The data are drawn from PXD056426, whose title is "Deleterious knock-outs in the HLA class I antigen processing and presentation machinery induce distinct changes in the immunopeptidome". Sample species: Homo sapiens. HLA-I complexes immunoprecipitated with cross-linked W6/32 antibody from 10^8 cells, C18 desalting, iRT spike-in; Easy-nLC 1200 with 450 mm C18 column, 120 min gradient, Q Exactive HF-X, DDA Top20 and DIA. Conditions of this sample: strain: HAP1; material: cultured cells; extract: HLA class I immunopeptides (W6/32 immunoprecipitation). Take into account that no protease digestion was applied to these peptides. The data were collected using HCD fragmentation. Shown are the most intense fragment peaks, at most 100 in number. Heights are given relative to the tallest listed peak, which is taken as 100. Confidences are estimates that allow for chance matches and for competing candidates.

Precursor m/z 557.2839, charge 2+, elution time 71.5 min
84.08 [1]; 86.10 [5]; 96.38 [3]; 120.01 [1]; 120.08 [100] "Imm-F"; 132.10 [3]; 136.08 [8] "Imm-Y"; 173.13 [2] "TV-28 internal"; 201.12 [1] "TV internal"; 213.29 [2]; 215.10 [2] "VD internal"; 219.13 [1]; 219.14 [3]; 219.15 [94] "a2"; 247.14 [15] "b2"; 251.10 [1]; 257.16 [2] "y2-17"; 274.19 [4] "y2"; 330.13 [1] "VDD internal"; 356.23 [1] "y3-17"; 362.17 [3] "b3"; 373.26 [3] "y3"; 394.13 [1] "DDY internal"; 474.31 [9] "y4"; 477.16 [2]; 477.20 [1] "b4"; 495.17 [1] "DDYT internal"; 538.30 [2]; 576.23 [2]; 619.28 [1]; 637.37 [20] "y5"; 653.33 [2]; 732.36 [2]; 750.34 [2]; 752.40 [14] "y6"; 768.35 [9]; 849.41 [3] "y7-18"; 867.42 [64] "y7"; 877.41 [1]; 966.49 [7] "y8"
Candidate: FVDDYTVRV
P(correct): 99%
Competing matches: none
Mods: none
Calculated monoisotopic mass: 1112.5502 Da
Precursor mass error: +2.7 ppm
Bonds covered: 7 of 8
Protein's organism: Homo sapiens